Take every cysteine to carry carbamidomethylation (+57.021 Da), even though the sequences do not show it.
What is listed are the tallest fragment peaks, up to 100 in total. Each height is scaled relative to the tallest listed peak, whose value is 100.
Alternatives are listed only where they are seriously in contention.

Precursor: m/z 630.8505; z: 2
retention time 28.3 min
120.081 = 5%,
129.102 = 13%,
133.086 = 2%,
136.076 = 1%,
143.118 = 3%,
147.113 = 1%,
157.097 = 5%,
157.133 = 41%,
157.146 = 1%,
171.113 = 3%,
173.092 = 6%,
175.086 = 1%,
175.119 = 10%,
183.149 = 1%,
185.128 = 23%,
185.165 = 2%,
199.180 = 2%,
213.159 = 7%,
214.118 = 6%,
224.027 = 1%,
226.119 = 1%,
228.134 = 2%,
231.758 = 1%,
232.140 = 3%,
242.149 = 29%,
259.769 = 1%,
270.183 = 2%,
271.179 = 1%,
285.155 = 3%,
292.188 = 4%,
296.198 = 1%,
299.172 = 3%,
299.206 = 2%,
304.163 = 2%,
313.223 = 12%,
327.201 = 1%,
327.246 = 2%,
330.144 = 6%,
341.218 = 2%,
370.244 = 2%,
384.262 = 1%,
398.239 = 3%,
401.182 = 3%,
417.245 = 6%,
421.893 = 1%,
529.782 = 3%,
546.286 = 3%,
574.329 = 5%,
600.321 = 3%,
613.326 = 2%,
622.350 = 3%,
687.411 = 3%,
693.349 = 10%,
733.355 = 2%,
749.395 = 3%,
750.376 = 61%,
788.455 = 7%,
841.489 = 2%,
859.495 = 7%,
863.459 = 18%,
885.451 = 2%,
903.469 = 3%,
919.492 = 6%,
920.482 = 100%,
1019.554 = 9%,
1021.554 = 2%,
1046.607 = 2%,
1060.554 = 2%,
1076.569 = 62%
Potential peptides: {"AIGVGLGFELQ[Deamidated]R": 0.99}
Calculated mass: 1259.6874 Da; Share of listed intensity explained: 80%; Bonds covered: 10 of 11; Measured neutral mass: 1259.686 Da; Stretches of unproven order: A1-I2
Peak annotations:
920.482 y8
1076.569 y10
750.376 y6
157.133 a2
242.149 b3
185.128 b2
863.459 y7
129.102 GV-CO internal
313.223 a4
693.349 y5
175.119 y1
1019.554 y9
214.118 GVG internal
417.245 y3
157.097 GV internal
120.081 immonium F
529.782 y10-H2O^2+
171.113 IG internal
546.286 y4
143.118 IG-CO internal
398.239 b5
370.244 a5
228.134 GLG internal
733.355 y6-NH3
341.218 b4
304.163 y2
270.183 IGV internal
327.201 IGVG internal

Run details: Species of origin: Homo sapiens. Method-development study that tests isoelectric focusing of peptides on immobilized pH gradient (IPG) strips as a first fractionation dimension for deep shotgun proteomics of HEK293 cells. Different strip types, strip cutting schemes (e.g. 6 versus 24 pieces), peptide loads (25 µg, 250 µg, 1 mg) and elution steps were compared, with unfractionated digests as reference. Sample details: run type: fraction series; strain: HEK293; material: cells; fraction: 15. The protease here was trypsin. The data were collected using HCD fragmentation.